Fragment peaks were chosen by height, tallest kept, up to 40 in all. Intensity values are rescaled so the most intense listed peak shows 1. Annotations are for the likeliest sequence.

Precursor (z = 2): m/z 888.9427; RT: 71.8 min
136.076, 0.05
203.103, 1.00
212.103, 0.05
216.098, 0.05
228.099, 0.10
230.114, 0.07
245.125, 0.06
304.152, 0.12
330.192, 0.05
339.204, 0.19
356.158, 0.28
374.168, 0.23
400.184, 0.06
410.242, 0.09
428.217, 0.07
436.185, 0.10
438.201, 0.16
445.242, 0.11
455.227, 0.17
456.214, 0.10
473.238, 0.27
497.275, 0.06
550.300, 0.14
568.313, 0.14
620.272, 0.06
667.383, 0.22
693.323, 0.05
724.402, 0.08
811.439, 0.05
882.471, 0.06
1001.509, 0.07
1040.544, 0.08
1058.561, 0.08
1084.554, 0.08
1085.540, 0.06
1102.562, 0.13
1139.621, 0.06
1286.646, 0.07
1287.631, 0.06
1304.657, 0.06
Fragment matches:
203.103 → y_2 +PS
304.152 → y_3 +T
1304.657 → y_13
374.168 → b_4
473.238 → b_5 +V
811.439 → b_8 +PLQ
882.471 → b_9 +A
1040.544 → b_11 +SA
1139.621 → b_12 +V
400.184 → y_4-H2O
620.272 → y_6-H2O
1286.646 → y_13-H2O
1287.631 → y_13-NH3
228.099 → b_3-H2O
356.158 → b_4-H2O
455.227 → b_5-H2O
456.214 → b_5-NH3
445.242 → a_5
212.103 → int. TQ-H2O
216.098 → int. NT
230.114 → int. TQ
339.204 → int. PLQ
410.242 → int. PLQA
436.185 → int. GYNT
497.275 → int. PLQAS
568.313 → int. PLQASA
136.076 → imm Y
Possible identities:
1) SGTQVPLQASAVGYNTPS - 90%
Modifications: none; Formula: C76H121N21O28; Precursor error: +1.0 ppm; Explained intensity: 75%; Bond coverage: 8 of 17; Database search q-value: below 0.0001; Protein match: Conserved protein (Rv0074, O53619); Order taken from the database: S1-Q4, P6-Q8, S10-A11, G13-N15, P17-S18

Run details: The sample was sourced from Mycobacterium tuberculosis H37Rv. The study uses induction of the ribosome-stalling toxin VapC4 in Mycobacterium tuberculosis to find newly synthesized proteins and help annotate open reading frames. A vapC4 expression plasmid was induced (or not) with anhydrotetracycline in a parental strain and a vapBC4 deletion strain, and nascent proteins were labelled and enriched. The proteins had been digested by trypsin. Acquisition instrument: Orbitrap Eclipse.